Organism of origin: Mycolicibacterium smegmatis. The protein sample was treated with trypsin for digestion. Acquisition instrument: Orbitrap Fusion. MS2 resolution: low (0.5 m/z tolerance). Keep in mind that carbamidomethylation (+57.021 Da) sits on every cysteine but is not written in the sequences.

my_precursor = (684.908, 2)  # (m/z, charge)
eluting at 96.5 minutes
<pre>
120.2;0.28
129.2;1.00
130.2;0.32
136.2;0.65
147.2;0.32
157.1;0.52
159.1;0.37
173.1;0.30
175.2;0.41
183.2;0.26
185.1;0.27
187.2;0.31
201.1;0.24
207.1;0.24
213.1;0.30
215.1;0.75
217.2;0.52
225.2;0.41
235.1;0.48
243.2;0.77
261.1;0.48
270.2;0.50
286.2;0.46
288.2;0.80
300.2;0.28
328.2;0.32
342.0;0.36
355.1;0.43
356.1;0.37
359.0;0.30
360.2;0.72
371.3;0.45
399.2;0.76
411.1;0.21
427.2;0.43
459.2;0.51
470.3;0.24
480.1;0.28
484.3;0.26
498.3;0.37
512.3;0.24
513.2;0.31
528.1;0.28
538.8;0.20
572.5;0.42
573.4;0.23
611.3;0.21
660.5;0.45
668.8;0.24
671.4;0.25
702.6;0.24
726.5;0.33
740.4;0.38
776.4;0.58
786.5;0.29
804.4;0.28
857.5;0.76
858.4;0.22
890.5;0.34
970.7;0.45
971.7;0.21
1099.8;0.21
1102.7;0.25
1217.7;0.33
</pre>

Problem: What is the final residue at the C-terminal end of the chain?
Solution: K (lysine).

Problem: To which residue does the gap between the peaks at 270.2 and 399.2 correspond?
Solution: The step is 129.0; glutamate (E) has residue mass 129.0 and matches it.

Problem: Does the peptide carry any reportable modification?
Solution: Nope.

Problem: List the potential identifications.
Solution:
1. GVLELADVIVVNK 99%

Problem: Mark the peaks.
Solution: 147.2: y1; 261.1: y2; 360.2: y3; 459.2: y4; 572.5: y5; 671.4: y6; 786.5: y7; 857.5: y8; 970.7: y9; 1099.8: y10; 157.1: b2; 270.2: b3; 399.2: b4; 512.3: b5; 243.2: y2-H2O; 371.3: a4; 484.3: a5; 129.2: a2 or y1-H2O; 858.4: y8+i; 971.7: y9+i

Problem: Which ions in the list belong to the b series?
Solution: b2, b3, b4 and b5.

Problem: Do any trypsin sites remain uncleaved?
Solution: None were missed.

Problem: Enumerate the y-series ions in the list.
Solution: y1, y2, y3, y4, y5, y6, y7, y8, y9 and y10.